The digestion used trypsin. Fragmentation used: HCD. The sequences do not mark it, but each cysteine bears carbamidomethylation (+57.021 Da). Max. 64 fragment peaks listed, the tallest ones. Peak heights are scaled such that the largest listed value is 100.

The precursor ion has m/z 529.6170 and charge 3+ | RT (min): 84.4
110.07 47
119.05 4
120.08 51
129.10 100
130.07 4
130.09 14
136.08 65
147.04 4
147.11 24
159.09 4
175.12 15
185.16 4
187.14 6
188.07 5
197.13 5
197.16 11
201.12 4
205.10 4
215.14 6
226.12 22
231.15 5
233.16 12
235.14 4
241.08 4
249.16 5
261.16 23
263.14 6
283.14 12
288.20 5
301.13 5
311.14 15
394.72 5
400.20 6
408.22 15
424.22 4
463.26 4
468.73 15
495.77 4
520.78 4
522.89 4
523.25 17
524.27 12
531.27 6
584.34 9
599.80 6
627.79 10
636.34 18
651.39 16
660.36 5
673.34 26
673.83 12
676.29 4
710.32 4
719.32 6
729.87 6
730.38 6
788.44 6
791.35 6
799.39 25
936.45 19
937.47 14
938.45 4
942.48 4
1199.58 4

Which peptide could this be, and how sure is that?
KLFYVHYIDFNK
Match probability: 0.99
Also possible: none in contention

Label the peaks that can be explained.
y1-H2O = 129.10; immonium Y = 136.08; immonium F = 120.08; immonium H = 110.07; y10²⁺ = 673.34; y6 = 799.39; y1 = 147.11; y2 = 261.16; y7 = 936.45; y5 = 636.34; y4 = 523.25; b5 = 651.39; y7²⁺ = 468.73; int FY = 311.14; y3 = 408.22; y1-NH3 = 130.09; int FY-CO = 283.14; int YV = 263.14; y9²⁺ = 599.80; y11²⁺ isotope = 730.38; b6 = 788.44; y6²⁺ = 400.20; y11²⁺ = 729.87; b6²⁺ = 394.72; int HY = 301.13; int YV-CO = 235.14; int LFY = 424.22

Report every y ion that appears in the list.
y1, y2, y3, y4, y5, y6, y7, y9, y10 and y11.

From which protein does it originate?
Histone acetyltransferase KAT5 (KAT5, Q92993), residues 41 to 52.

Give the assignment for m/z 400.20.
m/z 400.20: y6²⁺, the last 6 residues (YIDFNK), charge 2+.